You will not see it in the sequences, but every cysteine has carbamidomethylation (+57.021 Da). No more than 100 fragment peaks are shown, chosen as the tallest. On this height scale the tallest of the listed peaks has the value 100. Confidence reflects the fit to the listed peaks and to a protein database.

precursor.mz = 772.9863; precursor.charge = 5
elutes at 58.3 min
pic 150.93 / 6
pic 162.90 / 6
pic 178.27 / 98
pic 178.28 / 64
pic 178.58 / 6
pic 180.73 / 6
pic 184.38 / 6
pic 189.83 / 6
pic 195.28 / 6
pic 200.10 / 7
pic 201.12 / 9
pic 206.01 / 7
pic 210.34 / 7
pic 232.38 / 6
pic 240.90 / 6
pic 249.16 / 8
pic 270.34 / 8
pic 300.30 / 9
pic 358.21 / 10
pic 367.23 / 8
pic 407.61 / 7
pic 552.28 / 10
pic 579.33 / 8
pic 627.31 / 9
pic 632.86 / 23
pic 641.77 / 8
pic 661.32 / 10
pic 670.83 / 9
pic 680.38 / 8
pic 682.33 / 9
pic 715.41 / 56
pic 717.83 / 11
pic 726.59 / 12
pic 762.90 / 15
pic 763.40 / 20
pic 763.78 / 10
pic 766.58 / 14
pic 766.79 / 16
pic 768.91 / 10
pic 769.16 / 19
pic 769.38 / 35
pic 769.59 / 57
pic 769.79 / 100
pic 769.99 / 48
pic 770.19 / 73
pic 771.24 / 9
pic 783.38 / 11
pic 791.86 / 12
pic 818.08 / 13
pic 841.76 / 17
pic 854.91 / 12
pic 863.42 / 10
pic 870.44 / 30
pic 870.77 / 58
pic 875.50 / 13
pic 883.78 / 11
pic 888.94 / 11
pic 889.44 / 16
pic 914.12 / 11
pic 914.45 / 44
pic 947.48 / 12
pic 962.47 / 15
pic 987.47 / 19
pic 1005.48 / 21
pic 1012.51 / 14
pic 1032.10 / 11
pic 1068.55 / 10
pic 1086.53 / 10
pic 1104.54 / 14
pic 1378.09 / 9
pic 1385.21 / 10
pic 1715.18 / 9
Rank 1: QGLIHQGSGGSVMSASVEIVFHDPDHSM(ox)ILPSGVLSR
Certainty: 60%
Peak annotations: y7++ 358.21, b12-H2O++ 552.28, y11-H2O++ 579.33, b14-H2O++ 661.32, y7 715.41, y14++ 762.90, y14++ isotope 763.40, precursor-H2O^5 769.38, precursor-NH3^5 769.59, precursor-NH3^5 isotope 769.79, precursor-NH3^5 2nd isotope 769.99, precursor-NH3^5 3rd isotope 770.19, b18++ 863.42, y24+++ 870.44, y24+++ isotope 870.77, y16++ 888.94, y16++ isotope 889.44, y25+++ 914.12, y17++ 962.47, b11-NH3 1005.48, y19++ 1068.55, b12-NH3 1104.54

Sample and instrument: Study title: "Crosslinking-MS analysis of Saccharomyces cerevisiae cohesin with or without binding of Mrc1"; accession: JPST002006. Sampled organism(s): Saccharomyces cerevisiae. Purified proteins crosslinked with sulfo-SDA (UV 365 nm), acetone precipitated, reduced, alkylated, digested with LysC and trypsin, desalted on C18 StageTips, and fractionated by peptide size exclusion chromatography to enrich crosslinks; Orbitrap Fusion Lumos. Experimental condition: material: purified proteins (cohesin, Tof1-Csm3, Chl1); treatment: with Mrc1; extract: size exclusion chromatography crosslink enrichment; fraction: SEC fraction 7. enzyme=trypsin. The spectra were recorded on Orbitrap Fusion Lumos.